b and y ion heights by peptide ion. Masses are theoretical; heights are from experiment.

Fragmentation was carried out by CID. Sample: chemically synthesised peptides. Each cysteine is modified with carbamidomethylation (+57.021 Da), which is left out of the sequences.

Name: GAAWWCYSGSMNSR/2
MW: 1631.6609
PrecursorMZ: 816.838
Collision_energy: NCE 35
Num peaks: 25
262.1510 8 y2
376.1939 8 y3
386.1823 12 b4
507.2344 21 y4
531.2106 8 y9^2+
572.2616 33 b5
594.2664 29 y5
624.2502 17 y10^2+
651.2879 54 y6
717.2899 58 y11^2+
732.2922 29 b6
738.3199 67 y7
752.8085 83 y12^2+
788.3270 50 y13^2+
895.3556 25 b7
901.3832 46 y8
982.3876 21 b8
1039.4091 12 b9
1061.4139 100 y9
1126.4410 12 b10
1247.4932 71 y10
1257.4816 12 b11
1371.5245 12 b12
1458.5565 12 b13
1504.6096 8 y12

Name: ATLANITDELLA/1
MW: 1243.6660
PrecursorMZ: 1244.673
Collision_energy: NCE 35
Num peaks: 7
584.3402 3 b6
685.3879 2 b7
800.4149 4 b8
888.4673 1 y8
929.4575 14 b9
1042.5415 60 b10
1155.6256 100 b11

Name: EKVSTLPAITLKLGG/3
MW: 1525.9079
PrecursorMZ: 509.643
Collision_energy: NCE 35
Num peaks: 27
187.6235 2 y4^2+
246.1448 2 y3
294.6894 13 y6^2+
329.6921 1 b6^2+
351.2314 22 y7^2+
374.2398 21 y4
378.2185 4 b7^2+
413.7371 12 b8^2+
435.2764 100 y9^2+
470.2791 39 b9^2+
487.3239 49 y5
491.8184 6 y10^2+
520.8030 12 b10^2+
545.2930 1 b5
577.3450 6 b11^2+
588.3715 90 y6
635.3925 3 y13^2+
641.3925 16 b12^2+
658.3770 35 b6
697.9345 18 b13^2+
699.4399 3 y14^2+
701.4556 20 y7
726.4453 8 b14^2+
772.4927 6 y8
826.4669 17 b8
869.5455 4 y9
939.5510 5 b9

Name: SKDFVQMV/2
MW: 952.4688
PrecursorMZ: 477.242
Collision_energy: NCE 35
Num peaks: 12
216.1343 23 b2
249.1267 60 y2
331.1612 5 b3
353.1819 5 b6^2+
377.1853 73 y3
418.7022 77 b7^2+
433.7257 2 y7^2+
577.2980 100 b5
623.3221 3 y5
705.3566 88 b6
738.3491 30 y6
836.3971 76 b7

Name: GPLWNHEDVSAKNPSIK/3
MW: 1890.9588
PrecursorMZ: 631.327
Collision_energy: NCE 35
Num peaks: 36
260.1969 2 y2
268.1656 6 b3
343.7134 2 y6^2+
379.2320 5 y7^2+
422.7480 15 y8^2+
444.2816 12 y4
454.2449 6 b4
472.2822 75 y9^2+
475.2118 3 b8^2+
524.7460 3 b9^2+
529.7957 6 y10^2+
558.3246 17 y5
568.2878 6 b5
594.3170 9 y11^2+
603.7805 2 b11^2+
662.8464 21 y12^2+
667.8280 2 b12^2+
686.4196 12 y6
705.3467 3 b6
719.8679 32 y13^2+
724.8495 5 b13^2+
757.4567 10 y7
773.3759 1 b14^2+
812.9075 100 y14^2+
816.8919 9 b15^2+
834.3893 3 b7
844.4887 14 y8
869.4496 47 y15^2+
873.4339 23 b16^2+
943.5571 3 y9
949.4163 41 b8
1048.4846 8 b9
1058.5841 3 y10
1135.5167 2 b10
1187.6266 2 y11
1206.5538 4 b11

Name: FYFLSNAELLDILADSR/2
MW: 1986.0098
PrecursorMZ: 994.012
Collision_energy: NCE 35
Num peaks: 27
311.1390 3 b2
377.1779 12 y3
448.2150 12 y4
458.2074 14 b3
561.2991 41 y5
571.2915 11 b4
608.3326 7 y11^2+
674.3832 27 y6
708.8701 7 y13^2+
772.3665 2 b6
789.4101 100 y7
838.9464 9 y15^2+
843.4036 3 b7
902.4942 27 y8
920.4780 23 y16^2+
972.4462 24 b8
1015.5782 14 y9
1085.5303 18 b9
1144.6208 30 y10
1198.6143 12 b10
1215.6580 20 y11
1313.6412 13 b11
1329.7009 15 y12
1416.7329 27 y13
1426.7253 10 b12
1529.8170 10 y14
1539.8093 21 b13

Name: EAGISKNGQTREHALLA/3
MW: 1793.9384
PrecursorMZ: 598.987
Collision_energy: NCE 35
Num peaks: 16
201.0870 1 b2
203.1390 7 y2
316.2231 1 y3
493.7487 23 b10^2+
519.7881 3 y9^2+
524.3191 1 y5
571.7993 4 b11^2+
586.3195 1 b6
669.3679 3 y12^2+
704.8500 14 b13^2+
712.8839 15 y13^2+
740.3686 36 b14^2+
769.4259 4 y14^2+
796.9106 100 b15^2+
797.9366 29 y15^2+
853.4526 6 b16^2+

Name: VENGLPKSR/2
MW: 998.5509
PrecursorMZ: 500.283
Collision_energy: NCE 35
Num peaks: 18
175.1190 4 y1
229.1183 11 b2
244.1530 2 y4^2+
262.1510 5 y2
300.6950 1 y5^2+
329.2057 5 y6^2+
343.1612 3 b3
386.2272 72 y7^2+
390.2459 2 y3
400.1827 5 b4
450.7485 24 y8^2+
487.2987 100 y4
513.2667 4 b5
600.3828 6 y5
657.4042 17 y6
771.4471 32 y7
825.4465 2 b8
900.4897 1 y8

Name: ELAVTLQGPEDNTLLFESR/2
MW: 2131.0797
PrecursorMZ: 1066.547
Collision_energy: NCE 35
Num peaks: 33
391.1936 7 y3
413.2395 2 b4
514.2871 4 b5
538.2620 22 y4
627.3712 7 b6
651.3461 26 y5
689.3359 1 y12^2+
753.3652 4 y13^2+
755.4298 13 b7
764.4301 7 y6
809.9072 5 y14^2+
812.4512 9 b8
860.4310 8 y15^2+
865.4778 6 y7
909.5040 8 b9
945.4838 7 y17^2+
979.5208 6 y8
1002.0258 3 y18^2+
1038.5466 6 b10
1094.5476 6 y9
1153.5735 4 b11
1223.5902 2 y10
1267.6165 7 b12
1320.6431 40 y11
1368.6642 3 b13
1377.6644 100 y12
1481.7482 8 b14
1505.7230 20 y13
1594.8323 8 b15
1618.8071 8 y14
1719.8549 10 y15
1741.9006 6 b16
1870.9432 4 b17

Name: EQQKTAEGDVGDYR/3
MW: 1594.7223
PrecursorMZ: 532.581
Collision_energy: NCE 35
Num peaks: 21
258.1085 1 b2
305.1532 8 y5^2+
338.1823 22 y2
362.6667 2 y6^2+
391.1774 7 y7^2+
408.1983 2 b7^2+
453.2092 8 y3
455.6987 5 y8^2+
491.2173 3 y9^2+
494.2225 5 b9^2+
510.2307 100 y4
514.2620 3 b4
541.7411 2 y10^2+
543.7567 4 b10^2+
605.7886 8 y11^2+
609.2991 16 y5
629.7809 12 b12^2+
669.8179 12 y12^2+
724.3260 6 y6
781.3475 13 y7
910.3901 4 y8